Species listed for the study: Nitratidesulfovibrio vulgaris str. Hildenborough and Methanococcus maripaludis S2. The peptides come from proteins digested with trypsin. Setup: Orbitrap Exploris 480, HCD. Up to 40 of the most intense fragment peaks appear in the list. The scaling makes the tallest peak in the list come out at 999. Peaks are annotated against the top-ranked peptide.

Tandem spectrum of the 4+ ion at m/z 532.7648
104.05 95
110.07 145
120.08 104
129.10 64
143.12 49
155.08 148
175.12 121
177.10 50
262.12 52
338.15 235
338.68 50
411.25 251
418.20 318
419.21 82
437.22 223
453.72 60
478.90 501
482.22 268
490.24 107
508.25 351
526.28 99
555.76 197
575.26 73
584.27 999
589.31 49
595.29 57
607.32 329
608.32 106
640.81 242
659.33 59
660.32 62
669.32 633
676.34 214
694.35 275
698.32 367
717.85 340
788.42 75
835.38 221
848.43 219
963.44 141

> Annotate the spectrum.
110.07 -> immonium H; 120.08 -> immonium F; 155.08 -> internal PG; 175.12 -> y1; 262.12 -> internal GFG; 338.15 -> b3; 338.68 -> b7-H2O²⁺; 411.25 -> y3; 418.20 -> y7²⁺; 419.21 -> b4-H2O; 437.22 -> b4; 453.72 -> y8²⁺; 478.90 -> y14³⁺; 482.22 -> y9²⁺; 490.24 -> b5-H2O; 508.25 -> b5; 526.28 -> y4; 555.76 -> y10²⁺; 575.26 -> y11-H2O²⁺; 584.27 -> y11²⁺; 589.31 -> b6-H2O; 607.32 -> b6; 640.81 -> y12²⁺; 660.32 -> y13-H2O²⁺; 669.32 -> y13²⁺; 676.34 -> b7-H2O; 694.35 -> b7; 698.32 -> y6; 717.85 -> y14²⁺; 835.38 -> y7; 848.43 -> b9; 963.44 -> y9

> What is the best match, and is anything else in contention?
EAHVAVSPGLGFGAHGDDHVR
How sure: very high, 99%
Alternatives: -

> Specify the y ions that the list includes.
y1, y3, y4, y6, y7, y8, y9, y10, y11, y12, y13 and y14.

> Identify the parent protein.
Aminotransferase (DVU_0891, Q72DN8, Nitratidesulfovibrio vulgaris), residues 349 to 369.